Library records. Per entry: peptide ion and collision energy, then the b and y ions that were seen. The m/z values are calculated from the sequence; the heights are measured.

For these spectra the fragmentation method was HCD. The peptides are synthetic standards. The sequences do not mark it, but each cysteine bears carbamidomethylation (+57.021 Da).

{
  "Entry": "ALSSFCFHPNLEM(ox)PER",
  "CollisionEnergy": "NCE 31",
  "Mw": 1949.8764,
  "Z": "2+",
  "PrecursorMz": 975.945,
  "ms2": [[175.119, 12, "y1"], [185.128, 7, "b2"], [272.160, 2, "b3"], [401.214, 14, "y3"], [506.261, 3, "b5"], [548.250, 7, "y4"], [569.769, 7, "y9 2+"], [643.303, 1, "y10 2+"], [666.292, 3, "b6"], [677.292, 5, "y5"], [723.319, 13, "y11 2+"], [790.376, 3, "y6"], [796.853, 7, "y12 2+"], [813.360, 7, "b7"], [840.369, 14, "y13 2+"], [883.885, 20, "y14 2+"], [904.419, 7, "y7"], [950.419, 57, "b8"], [1001.472, 100, "y8"], [1138.531, 29, "y9"], [1274.599, 3, "b11"], [1285.599, 11, "y10"], [1403.641, 11, "b12"], [1445.630, 7, "y11"], [1550.677, 4, "b13"]]
}

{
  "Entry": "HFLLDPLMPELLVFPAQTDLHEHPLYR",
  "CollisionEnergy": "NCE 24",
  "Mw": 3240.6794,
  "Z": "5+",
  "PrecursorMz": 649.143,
  "ms2": [[175.119, 3, "y1"], [274.663, 1, "y4 2+"], [285.135, 4, "b2"], [362.195, 28, "b6 2+"], [398.219, 3, "b3"], [418.737, 8, "b7 2+"], [470.237, 2, "y11 3+"], [476.243, 2, "y7 2+"], [484.257, 4, "b8 2+"], [511.303, 5, "b4"], [526.267, 58, "y13 3+"], [532.784, 8, "b9 2+"], [548.319, 8, "y4"], [575.290, 24, "y14 3+"], [590.299, 3, "y9 2+"], [608.313, 8, "y15 3+"], [626.330, 41, "b5"], [640.823, 17, "y10 2+"], [653.847, 4, "b11 2+"], [683.702, 1, "y17 3+"], [685.378, 8, "y5"], [704.852, 22, "y11 2+"], [710.389, 4, "b12 2+"], [723.382, 23, "b6"], [740.371, 17, "y12 2+"], [759.067, 73, "y19 3+"], [788.897, 100, "y13 2+"], [802.747, 15, "y20 3+"], [814.421, 2, "y6"], [836.466, 85, "b7"], [862.431, 58, "y14 2+"], [911.965, 37, "y15 2+"], [951.480, 3, "y7"], [967.507, 48, "b8"], [968.507, 41, "y16 2+"], [1025.049, 17, "y17 2+"], [1089.569, 3, "y18 2+"], [1193.602, 4, "b10"], [1306.686, 2, "b11"]]
}

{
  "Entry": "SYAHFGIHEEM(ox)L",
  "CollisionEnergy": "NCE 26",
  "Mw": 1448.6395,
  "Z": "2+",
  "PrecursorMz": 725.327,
  "ms2": [[251.103, 24, "b2"], [279.137, 30, "y2"], [322.140, 8, "b3"], [408.180, 9, "y3"], [459.199, 31, "b4"], [521.741, 17, "b9 2+"], [537.222, 6, "y4"], [564.761, 36, "y9 2+"], [586.262, 54, "b10 2+"], [600.279, 38, "y10 2+"], [606.267, 23, "b5"], [659.780, 100, "b11 2+"], [663.289, 11, "b6"], [674.281, 29, "y5"], [681.811, 10, "y11 2+"], [776.373, 27, "b7"], [844.387, 32, "y7"], [913.432, 33, "b8"], [991.455, 49, "y8"], [1042.474, 25, "b9"], [1128.514, 17, "y9"], [1171.517, 26, "b10"], [1199.551, 17, "y10"]]
}

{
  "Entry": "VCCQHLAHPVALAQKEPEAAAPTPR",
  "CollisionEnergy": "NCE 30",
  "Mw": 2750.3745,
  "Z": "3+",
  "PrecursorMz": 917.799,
  "ms2": [[260.106, 7, "b2"], [455.243, 2, "y9 2+"], [470.272, 7, "y4"], [503.721, 2, "b8 2+"], [601.781, 7, "b10 2+"], [612.346, 7, "y6"], [637.300, 26, "b11 2+"], [683.383, 12, "y7"], [685.254, 7, "b5"], [693.842, 19, "b12 2+"], [729.361, 19, "b13 2+"], [739.902, 2, "y14 2+"], [775.420, 5, "y15 2+"], [793.390, 17, "b14 2+"], [798.339, 10, "b6"], [857.437, 21, "b15 2+"], [869.376, 12, "b7"], [873.481, 21, "y17 2+"], [909.479, 100, "y9"], [921.959, 38, "b16 2+"], [942.010, 12, "y18 2+"], [977.529, 17, "y19 2+"], [1006.435, 21, "b8"], [1034.071, 7, "y20 2+"], [1038.521, 38, "y10"], [1102.600, 12, "y21 2+"], [1166.616, 12, "y11"], [1202.556, 2, "b10"], [1246.645, 5, "y23 2+"], [1294.675, 12, "y12"], [1365.712, 7, "y13"], [1457.714, 7, "b13"]]
}

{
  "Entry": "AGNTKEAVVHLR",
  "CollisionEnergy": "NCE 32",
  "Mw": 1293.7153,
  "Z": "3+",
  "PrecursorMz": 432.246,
  "ms2": [[129.066, 13, "b2"], [175.119, 23, "y1"], [213.135, 36, "y3 2+"], [243.109, 4, "b3"], [262.669, 21, "y4 2+"], [288.203, 32, "y2"], [301.151, 1, "b6 2+"], [312.203, 4, "y5 2+"], [336.669, 2, "b7 2+"], [344.156, 6, "b4"], [347.722, 2, "y6 2+"], [412.243, 5, "y7 2+"], [425.262, 100, "y3"], [472.251, 3, "b5"], [476.290, 21, "y8 2+"], [524.330, 73, "y4"], [526.814, 17, "y9 2+"], [583.836, 8, "y10 2+"], [601.294, 17, "b6"], [612.346, 18, "y11 2+"], [623.399, 20, "y5"], [672.331, 36, "b7"], [694.436, 31, "y6"], [771.400, 22, "b8"], [823.478, 43, "y7"], [870.468, 4, "b9"], [951.573, 6, "y8"]]
}

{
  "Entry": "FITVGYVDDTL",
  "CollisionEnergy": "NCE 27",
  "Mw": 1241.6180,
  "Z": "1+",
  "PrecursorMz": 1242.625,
  "ms2": [[261.160, 61, "b2"], [362.207, 100, "b3"], [461.276, 26, "b4"], [518.297, 53, "b5"], [562.272, 47, "y5"], [681.361, 94, "b6"], [725.335, 65, "y6"], [780.429, 61, "b7"], [782.357, 82, "y7"], [881.425, 40, "y8"], [895.456, 45, "b8"], [982.473, 45, "y9"], [1010.483, 27, "b9"], [1111.531, 44, "b10"]]
}

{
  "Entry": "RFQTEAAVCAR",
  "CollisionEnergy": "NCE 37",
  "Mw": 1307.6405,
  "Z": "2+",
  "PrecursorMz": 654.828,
  "ms2": [[175.119, 58, "y1"], [246.156, 12, "y2"], [367.185, 4, "b6 2+"], [402.704, 4, "b7 2+"], [406.187, 8, "y3"], [432.235, 4, "b3"], [439.213, 15, "y8 2+"], [503.243, 27, "y9 2+"], [505.255, 8, "y4"], [567.772, 19, "b10 2+"], [576.292, 42, "y5"], [576.777, 100, "y10 2+"], [647.329, 31, "y6"], [662.326, 27, "b5"], [733.363, 23, "b6"], [776.372, 31, "y7"], [804.400, 50, "b7"], [877.420, 62, "y8"], [903.468, 38, "b8"], [1005.478, 27, "y9"], [1063.499, 19, "b9"], [1134.536, 8, "b10"], [1152.547, 42, "y10"]]
}

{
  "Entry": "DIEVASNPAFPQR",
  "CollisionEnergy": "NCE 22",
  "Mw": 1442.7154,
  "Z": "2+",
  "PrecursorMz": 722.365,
  "ms2": [[175.119, 4, "y1"], [229.118, 16, "b2"], [358.161, 42, "b3"], [400.230, 100, "y3"], [457.229, 32, "b4"], [528.266, 27, "b5"], [543.788, 7, "y10 2+"], [547.299, 28, "y4"], [608.309, 14, "y11 2+"], [615.298, 11, "b6"], [618.336, 4, "y5"], [715.389, 82, "y6"], [729.341, 10, "b7"], [829.432, 21, "y7"], [897.431, 10, "b9"], [916.464, 40, "y8"], [987.501, 54, "y9"], [1044.500, 26, "b10"], [1086.569, 15, "y10"], [1215.612, 6, "y11"]]
}

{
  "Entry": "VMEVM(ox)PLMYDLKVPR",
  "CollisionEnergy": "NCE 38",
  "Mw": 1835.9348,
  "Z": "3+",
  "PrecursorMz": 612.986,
  "ms2": [[175.119, 30, "y1"], [186.124, 5, "y3 2+"], [231.116, 50, "b2"], [250.171, 2, "y4 2+"], [272.172, 65, "y2"], [306.713, 9, "y5 2+"], [360.159, 50, "b3"], [371.240, 42, "y3"], [445.758, 8, "y7 2+"], [459.227, 2, "b4"], [499.335, 36, "y4"], [511.279, 16, "y8 2+"], [567.821, 12, "y9 2+"], [606.263, 2, "b5"], [612.419, 94, "y5"], [616.347, 39, "y10 2+"], [689.865, 8, "y11 2+"], [703.315, 3, "b6"], [727.446, 45, "y6"], [890.509, 86, "y7"], [1021.550, 83, "y8"], [1134.634, 26, "y9"], [1231.687, 100, "y10"]]
}

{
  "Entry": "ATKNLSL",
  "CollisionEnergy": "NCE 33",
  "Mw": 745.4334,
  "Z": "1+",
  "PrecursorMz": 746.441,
  "ms2": [[173.092, 7, "b2"], [219.134, 7, "y2"], [301.187, 29, "b3"], [415.230, 100, "b4"], [446.261, 3, "y4"], [528.314, 93, "b5"], [574.356, 40, "y5"], [615.346, 33, "b6"], [675.404, 7, "y6"]]
}

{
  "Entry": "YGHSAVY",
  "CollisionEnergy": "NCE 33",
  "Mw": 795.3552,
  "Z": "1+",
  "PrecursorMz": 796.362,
  "ms2": [[281.150, 6, "y2"], [358.151, 100, "b3"], [445.183, 54, "b4"], [516.220, 100, "b5"], [576.278, 16, "y5"], [615.289, 64, "b6"]]
}

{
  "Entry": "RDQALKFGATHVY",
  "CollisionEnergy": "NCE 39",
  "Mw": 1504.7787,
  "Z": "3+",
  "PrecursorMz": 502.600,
  "ms2": [[182.081, 31, "y1"], [200.601, 7, "b3 2+"], [236.119, 2, "b4 2+"], [272.135, 40, "b2"], [281.150, 18, "y2"], [400.194, 53, "b3"], [418.208, 20, "y3"], [430.243, 18, "b7 2+"], [458.754, 6, "b8 2+"], [471.231, 100, "b4"], [494.272, 3, "b9 2+"], [518.285, 2, "y9 2+"], [519.256, 5, "y4"], [544.796, 6, "b10 2+"], [553.803, 2, "y10 2+"], [584.315, 89, "b5"], [613.325, 28, "b11 2+"], [647.315, 10, "y6"], [712.410, 27, "b6"], [794.383, 6, "y7"], [859.478, 2, "b7"], [916.500, 2, "b8"], [922.478, 2, "y8"], [987.537, 2, "b9"], [1088.585, 1, "b10"]]
}